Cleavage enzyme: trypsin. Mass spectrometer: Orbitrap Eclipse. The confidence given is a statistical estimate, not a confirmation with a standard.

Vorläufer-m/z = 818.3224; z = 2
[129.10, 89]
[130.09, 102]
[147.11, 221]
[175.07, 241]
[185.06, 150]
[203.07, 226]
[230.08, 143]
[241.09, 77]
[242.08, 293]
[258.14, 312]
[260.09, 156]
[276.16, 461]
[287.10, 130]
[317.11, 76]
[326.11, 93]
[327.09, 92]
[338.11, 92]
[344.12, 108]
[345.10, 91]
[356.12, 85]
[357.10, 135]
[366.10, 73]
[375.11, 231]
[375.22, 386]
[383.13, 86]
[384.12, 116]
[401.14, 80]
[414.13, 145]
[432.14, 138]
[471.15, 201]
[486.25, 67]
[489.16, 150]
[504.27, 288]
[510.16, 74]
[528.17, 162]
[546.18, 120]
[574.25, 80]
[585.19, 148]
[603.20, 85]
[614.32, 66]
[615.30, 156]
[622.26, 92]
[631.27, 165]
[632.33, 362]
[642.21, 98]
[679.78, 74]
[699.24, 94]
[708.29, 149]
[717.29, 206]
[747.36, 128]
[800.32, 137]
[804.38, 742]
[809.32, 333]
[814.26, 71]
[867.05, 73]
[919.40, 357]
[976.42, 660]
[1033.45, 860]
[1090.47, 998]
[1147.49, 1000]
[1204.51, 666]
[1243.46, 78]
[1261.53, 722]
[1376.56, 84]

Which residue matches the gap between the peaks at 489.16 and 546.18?
The interval measures 57.02 and matches glycine (G), residue mass 57.02.

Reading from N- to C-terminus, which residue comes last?
Lysine, symbol K.

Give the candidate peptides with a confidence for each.
DSGDGGGGGGDGDQEVEK (99%)

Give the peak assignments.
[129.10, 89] y(1)-H2O
[130.09, 102] y(1)-NH3
[147.11, 221] y(1)
[175.07, 241] a(2)
[185.06, 150] b(2)-H2O
[203.07, 226] b(2)
[230.08, 143] int. GDG
[241.09, 77] ?
[242.08, 293] b(3)-H2O
[258.14, 312] y(2)-H2O
[260.09, 156] b(3)
[276.16, 461] y(2)
[287.10, 130] int. GDGG
[317.11, 76] int. SGDG
[326.11, 93] ?
[327.09, 92] ?
[338.11, 92] ?
[344.12, 108] ?
[345.10, 91] int. GDGD
[356.12, 85] ?
[357.10, 135] b(4)-H2O
[366.10, 73] ?
[375.11, 231] b(4)
[375.22, 386] y(3)
[383.13, 86] ?
[384.12, 116] ?
[401.14, 80] ?
[414.13, 145] b(5)-H2O
[432.14, 138] b(5)
[471.15, 201] b(6)-H2O
[486.25, 67] y(4)-H2O
[489.16, 150] b(6)
[504.27, 288] y(4)
[510.16, 74] ?
[528.17, 162] b(7)-H2O
[546.18, 120] b(7)
[574.25, 80] y(12)^2+
[585.19, 148] b(8)-H2O
[603.20, 85] b(8)
[614.32, 66] y(5)-H2O
[615.30, 156] y(5)-NH3
[622.26, 92] y(14)-H2O^2+
[631.27, 165] y(14)^2+
[632.33, 362] y(5)
[642.21, 98] b(9)-H2O
[679.78, 74] y(15)-H2O^2+
[699.24, 94] ?
[708.29, 149] y(16)-H2O^2+
[717.29, 206] y(16)^2+
[747.36, 128] y(6)
[800.32, 137] ?
[804.38, 742] y(7)
[809.32, 333] precursor-H2O^2+
[814.26, 71] b(11)-H2O
[867.05, 73] ?
[919.40, 357] y(8)
[976.42, 660] y(9)
[1033.45, 860] y(10)
[1090.47, 998] y(11)
[1147.49, 1000] y(12)
[1204.51, 666] y(13)
[1243.46, 78] ?
[1261.53, 722] y(14)
[1376.56, 84] y(15)

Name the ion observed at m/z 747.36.
The signal at m/z 747.36 is annotated y(6): the last 6 residues (DQEVEK), charge 1+.